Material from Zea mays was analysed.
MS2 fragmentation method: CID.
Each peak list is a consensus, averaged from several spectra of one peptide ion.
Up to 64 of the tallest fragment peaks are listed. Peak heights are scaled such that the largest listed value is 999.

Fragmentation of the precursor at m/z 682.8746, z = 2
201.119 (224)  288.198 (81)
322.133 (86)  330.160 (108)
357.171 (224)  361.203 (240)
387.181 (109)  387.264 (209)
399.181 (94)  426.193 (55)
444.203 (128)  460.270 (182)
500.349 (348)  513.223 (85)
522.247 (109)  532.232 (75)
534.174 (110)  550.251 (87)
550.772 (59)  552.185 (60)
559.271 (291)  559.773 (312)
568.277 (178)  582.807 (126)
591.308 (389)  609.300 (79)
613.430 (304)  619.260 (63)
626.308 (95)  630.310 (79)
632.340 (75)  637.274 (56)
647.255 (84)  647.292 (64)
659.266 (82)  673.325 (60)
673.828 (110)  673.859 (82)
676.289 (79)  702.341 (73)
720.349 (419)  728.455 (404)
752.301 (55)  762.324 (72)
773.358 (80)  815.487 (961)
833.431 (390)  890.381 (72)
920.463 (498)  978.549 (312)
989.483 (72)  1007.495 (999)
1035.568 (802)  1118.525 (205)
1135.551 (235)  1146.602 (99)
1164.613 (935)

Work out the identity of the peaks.
288.198 → y2
387.264 → y3
500.349 → y4
613.430 → y5
728.455 → y6
815.487 → y7
978.549 → y8
1035.568 → y9
1164.613 → y10
582.807 → y10^2
632.340 → y11^2
201.119 → b2
330.160 → b3
387.181 → b4
637.274 → b6
752.301 → b7
1146.602 → y10-H2O
532.232 → b5-H2O
619.260 → b6-H2O
673.859 → parent-H2O^2

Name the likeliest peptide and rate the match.
TVEGYSDIIVLR
Certainty: very high, 99%
Alternative assignments: none in contention

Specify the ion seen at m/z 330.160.
The ion at m/z 330.160 is b3, corresponding to the first 3 residues (TVE), charge 1+.

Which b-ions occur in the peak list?
b2, b3, b4, b6 and b7.

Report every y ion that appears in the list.
y2, y3, y4, y5, y6, y7, y8, y9, y10 and y11.